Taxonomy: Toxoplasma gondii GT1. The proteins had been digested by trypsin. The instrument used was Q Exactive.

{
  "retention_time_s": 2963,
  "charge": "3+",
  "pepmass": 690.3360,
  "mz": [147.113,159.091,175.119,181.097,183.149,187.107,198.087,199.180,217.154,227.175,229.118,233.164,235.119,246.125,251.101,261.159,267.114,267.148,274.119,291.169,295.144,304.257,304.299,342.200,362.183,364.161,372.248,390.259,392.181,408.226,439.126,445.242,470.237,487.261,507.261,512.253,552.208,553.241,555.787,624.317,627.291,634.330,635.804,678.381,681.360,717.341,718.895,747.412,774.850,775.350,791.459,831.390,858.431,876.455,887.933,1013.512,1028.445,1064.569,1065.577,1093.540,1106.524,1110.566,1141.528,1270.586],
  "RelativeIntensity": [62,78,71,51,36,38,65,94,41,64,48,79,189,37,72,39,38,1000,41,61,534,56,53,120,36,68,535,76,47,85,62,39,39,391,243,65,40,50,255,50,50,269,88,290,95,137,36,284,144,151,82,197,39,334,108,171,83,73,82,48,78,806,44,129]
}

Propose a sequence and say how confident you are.
FFLLDYC(cam)PHELFPNTR (99%)

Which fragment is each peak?
267.148	a2
1110.566	y9
295.144	b2
487.261	y4
876.455	y7
747.412	y6
634.330	y5
555.787	y9(2+)
507.261	y8(2+)
831.390	y13(2+)
235.119	internal PH
1013.512	y8
775.350	y12(2+) 13C
774.850	y12(2+)
717.341	y11(2+)
1270.586	y10
342.200	internal LLD
887.933	y14(2+)
199.180	internal LL-CO
635.804	y10(2+)
408.226	b3
233.164	internal FL-CO
175.119	y1
364.161	internal PHE
227.175	internal LL
439.126	internal DYC(cam)
624.317	internal PHELF
627.291	y10-NH3(2+)
1093.540	y9-NH3
229.118	internal LD
392.181	internal LDY
552.208	internal LDYC(cam)
261.159	internal FL
470.237	y4-NH3